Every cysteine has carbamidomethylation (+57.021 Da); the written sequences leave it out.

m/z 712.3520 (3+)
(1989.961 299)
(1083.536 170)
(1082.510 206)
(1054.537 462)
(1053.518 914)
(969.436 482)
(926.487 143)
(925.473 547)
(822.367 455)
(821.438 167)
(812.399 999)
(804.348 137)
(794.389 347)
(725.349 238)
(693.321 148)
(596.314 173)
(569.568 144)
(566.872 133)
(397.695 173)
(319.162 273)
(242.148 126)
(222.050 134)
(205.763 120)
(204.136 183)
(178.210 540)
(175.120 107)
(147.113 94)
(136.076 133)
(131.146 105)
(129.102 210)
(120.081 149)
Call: NRPVEESLQLFEDMKN(+0.98)GK
Conf.: 90%
Calculated monoisotopic mass: 2134.0365 Da
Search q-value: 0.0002
Assignments:
(1989.961 299) ?
(1083.536 170) ?
(1082.510 206) y9+
(1054.537 462) ?
(1053.518 914) b9+
(969.436 482) y8+
(926.487 143) ?
(925.473 547) b8+
(822.367 455) y7+
(821.438 167) ?
(812.399 999) b7+
(804.348 137) y7-H2O+
(794.389 347) b7-H2O+
(725.349 238) b6+
(693.321 148) y6+
(596.314 173) b5+
(569.568 144) ?
(566.872 133) ?
(397.695 173) b7-H2O++
(319.162 273) y3+
(242.148 126) int LQ
(222.050 134) ?
(205.763 120) ?
(204.136 183) y2+
(178.210 540) ?
(175.120 107) ?
(147.113 94) y1+
(136.076 133) ?
(131.146 105) ?
(129.102 210) y1-H2O+
(120.081 149) immonium F

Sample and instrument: Organisms in this study: Spodoptera frugiperda and Trichoplusia ni. Conditions of this sample: strain: High Five; material: cells; extract: tryptic peptides, high pH reversed-phase prefractionated; method: MaxQuant Andromeda peak list, HCD FTMS. Digestion: trypsin. Fragment peaks have been charge-reduced to 1+ wherever their charge could be determined.